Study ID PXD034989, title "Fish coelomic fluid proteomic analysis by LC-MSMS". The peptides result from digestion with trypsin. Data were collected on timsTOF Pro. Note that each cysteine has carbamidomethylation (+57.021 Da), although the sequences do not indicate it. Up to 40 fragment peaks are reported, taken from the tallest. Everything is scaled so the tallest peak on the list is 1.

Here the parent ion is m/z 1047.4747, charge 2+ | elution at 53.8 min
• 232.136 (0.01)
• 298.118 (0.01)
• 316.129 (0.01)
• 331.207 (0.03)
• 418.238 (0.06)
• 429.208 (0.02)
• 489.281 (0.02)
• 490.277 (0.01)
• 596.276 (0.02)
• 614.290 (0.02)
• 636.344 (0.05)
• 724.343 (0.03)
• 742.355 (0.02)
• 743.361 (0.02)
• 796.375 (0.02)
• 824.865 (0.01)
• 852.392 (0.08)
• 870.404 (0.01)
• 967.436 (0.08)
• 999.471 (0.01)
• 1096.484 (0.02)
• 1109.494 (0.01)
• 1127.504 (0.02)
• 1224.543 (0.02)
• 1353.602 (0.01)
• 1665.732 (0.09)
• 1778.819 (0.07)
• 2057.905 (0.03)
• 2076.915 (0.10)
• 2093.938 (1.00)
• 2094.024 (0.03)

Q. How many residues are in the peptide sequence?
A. The peptide is 18 residues long.

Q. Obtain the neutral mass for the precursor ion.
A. With 1.00728 as the proton mass, (m/z − 1.00728) × 2 = 2092.935 Da.

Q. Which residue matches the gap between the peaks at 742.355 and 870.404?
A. Spacing 128.049 -> glutamine (Q), residue mass 128.059.

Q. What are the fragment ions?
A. 232.136 is y2 +GR | 331.207 is y3 +V | 418.238 is y4 +S | 489.281 is y5 +A | 636.344 is y6 +F | 796.375 is y7 +C | 967.436 is y9 +NG | 1096.484 is y10 +E | 1224.543 is y11 +Q | 1665.732 is y15 | 1778.819 is y16 +L | 316.129 is b2 +EW | 429.208 is b3 +L | 614.290 is b5 +GQ | 742.355 is b6 +Q | 870.404 is b7 +Q | 1127.504 is b9 +QE | 824.865 is y15-NH3²⁺ | 298.118 is b2-H2O | 596.276 is b5-H2O | 724.343 is b6-H2O | 852.392 is b7-H2O | 1109.494 is b9-H2O | 2093.938 is precursor

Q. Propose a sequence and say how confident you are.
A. EWLGQQQQENGCFASVGR
Chance of being right: 99%

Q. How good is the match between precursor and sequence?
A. Since the calculated m/z is 1047.4765, the error works out to -1.7 ppm.